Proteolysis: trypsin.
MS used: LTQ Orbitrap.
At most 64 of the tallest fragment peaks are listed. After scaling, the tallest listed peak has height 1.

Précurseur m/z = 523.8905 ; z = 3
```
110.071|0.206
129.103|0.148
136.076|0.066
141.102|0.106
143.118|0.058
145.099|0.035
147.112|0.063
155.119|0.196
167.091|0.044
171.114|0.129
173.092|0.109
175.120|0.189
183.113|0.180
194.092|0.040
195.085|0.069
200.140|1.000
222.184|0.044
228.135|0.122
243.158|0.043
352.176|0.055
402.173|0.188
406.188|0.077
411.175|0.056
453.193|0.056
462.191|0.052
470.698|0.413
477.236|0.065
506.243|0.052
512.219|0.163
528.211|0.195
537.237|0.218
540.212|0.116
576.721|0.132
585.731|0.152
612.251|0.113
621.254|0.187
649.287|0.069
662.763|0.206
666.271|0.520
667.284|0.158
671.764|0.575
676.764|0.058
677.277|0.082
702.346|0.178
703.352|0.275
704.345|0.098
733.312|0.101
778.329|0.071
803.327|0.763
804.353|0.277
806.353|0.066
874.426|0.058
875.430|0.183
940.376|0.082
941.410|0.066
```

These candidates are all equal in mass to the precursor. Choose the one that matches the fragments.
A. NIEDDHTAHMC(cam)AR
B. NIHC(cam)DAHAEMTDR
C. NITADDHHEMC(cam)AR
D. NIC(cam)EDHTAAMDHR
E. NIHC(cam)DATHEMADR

The answer is NITADDHHEMC(cam)AR, option C.

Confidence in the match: confident
Peak labels:
- 175.120: y1
- 406.188: y3
- 537.237: y4
- 666.271: y5
- 803.327: y6
- 402.173: y6++
- 940.376: y7
- 470.698: y7++
- 528.211: y8++
- 585.731: y9++
- 621.254: y10++
- 671.764: y11++
- 228.135: b2
- 662.763: b11++
- 195.085: y3-NH3++
- 462.191: y7-NH3++
- 576.721: y9-H2O++
- 612.251: b6-H2O
- 200.140: a2
- 145.099: int TA-CO
- 173.092: int TA
- 110.071: immonium H